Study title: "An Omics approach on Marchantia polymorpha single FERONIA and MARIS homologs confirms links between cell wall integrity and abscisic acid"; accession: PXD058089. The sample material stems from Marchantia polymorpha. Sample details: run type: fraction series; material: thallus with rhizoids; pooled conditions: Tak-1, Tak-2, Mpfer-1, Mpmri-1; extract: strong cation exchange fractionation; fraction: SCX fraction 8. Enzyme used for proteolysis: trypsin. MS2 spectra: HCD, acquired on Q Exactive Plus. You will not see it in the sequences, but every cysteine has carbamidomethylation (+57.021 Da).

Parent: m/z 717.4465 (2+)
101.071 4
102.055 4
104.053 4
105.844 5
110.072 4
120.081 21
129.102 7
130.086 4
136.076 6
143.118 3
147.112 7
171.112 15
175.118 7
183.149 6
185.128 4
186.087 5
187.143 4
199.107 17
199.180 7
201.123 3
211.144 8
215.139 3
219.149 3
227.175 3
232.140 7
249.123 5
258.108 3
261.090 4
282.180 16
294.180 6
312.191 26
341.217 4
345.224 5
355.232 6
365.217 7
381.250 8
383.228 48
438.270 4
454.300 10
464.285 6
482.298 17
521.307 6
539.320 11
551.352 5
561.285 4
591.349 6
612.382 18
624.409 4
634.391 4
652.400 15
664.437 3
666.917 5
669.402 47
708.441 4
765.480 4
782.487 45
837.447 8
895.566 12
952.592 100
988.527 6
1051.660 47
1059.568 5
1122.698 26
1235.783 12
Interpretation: TPLAVGIIGPGLIGR
Match confidence: 0.99
Calculated mass: 1432.8766 Da
Error: +1.3 ppm
Bonds covered: 12 of 14
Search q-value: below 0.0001
Order taken from the database: P10-L12
Fragment assignments:
101.071 4 unassigned
102.055 4 unassigned
104.053 4 unassigned
105.844 5 unassigned
110.072 4 unassigned
120.081 21 unassigned
129.102 7 unassigned
130.086 4 unassigned
136.076 6 unassigned
143.118 3 unassigned
147.112 7 unassigned
171.112 15 a2+
175.118 7 y1+
183.149 6 int PL-CO
185.128 4 int LA
186.087 5 unassigned
187.143 4 unassigned
199.107 17 b2+
199.180 7 int II-CO
201.123 3 unassigned
211.144 8 int PL
215.139 3 unassigned
219.149 3 unassigned
227.175 3 int II
232.140 7 y2+
249.123 5 unassigned
258.108 3 unassigned
261.090 4 unassigned
282.180 16 int PLA
294.180 6 b3-H2O+
312.191 26 b3+
341.217 4 int LAVG
345.224 5 y3+
355.232 6 a4+
365.217 7 b4-H2O+
381.250 8 int PLAV
383.228 48 b4+
438.270 4 int PLAVG
454.300 10 a5+
464.285 6 b5-H2O+
482.298 17 b5+
521.307 6 b6-H2O+
539.320 11 b6+
551.352 5 int PLAVGI
561.285 4 unassigned
591.349 6 unassigned
612.382 18 y6+
624.409 4 a7+
634.391 4 b7-H2O+
652.400 15 b7+
664.437 3 unassigned
666.917 5 y14++
669.402 47 y7+
708.441 4 precursor-H2O++
765.480 4 b8+
782.487 45 y8+
837.447 8 unassigned
895.566 12 y9+
952.592 100 y10+
988.527 6 unassigned
1051.660 47 y11+
1059.568 5 unassigned
1122.698 26 y12+
1235.783 12 y13+